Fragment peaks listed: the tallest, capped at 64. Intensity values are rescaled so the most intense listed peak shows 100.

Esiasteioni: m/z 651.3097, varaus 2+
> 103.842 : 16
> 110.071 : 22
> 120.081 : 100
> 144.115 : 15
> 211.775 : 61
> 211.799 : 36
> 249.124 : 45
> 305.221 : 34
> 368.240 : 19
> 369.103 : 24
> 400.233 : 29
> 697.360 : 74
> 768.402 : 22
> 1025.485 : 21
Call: FEGEAAPAEPQR
Confidence: probable
PTMs: none | Precursor error: +0.1 ppm | Share of listed intensity explained: 56% | Cleavages seen: 4 of 11 | From protein: Dihydrolipoyl dehydrogenase (pdhL, Q0KBV8) | Residues: 374-385 | Observed mass: 1300.605 Da
Annotation:
120.081	imm F
697.360	y(6)
249.124	a(2)
400.233	y(3)
768.402	y(7)
1025.485	y(10)

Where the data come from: Sample organism: Cupriavidus necator H16. The sample: strain: Re2058/pCB113 (derived from H16); material: promoter pull-down eluate from crude protein extract; medium: mineral salts medium with canola oil and urea; treatment: promoter DNA pull-down. The peptides come from proteins digested with trypsin. For these measurements the instrument was Q Exactive HF. The peak lists were processed by MaxQuant, which moves fragments of known charge to their 1+ m/z.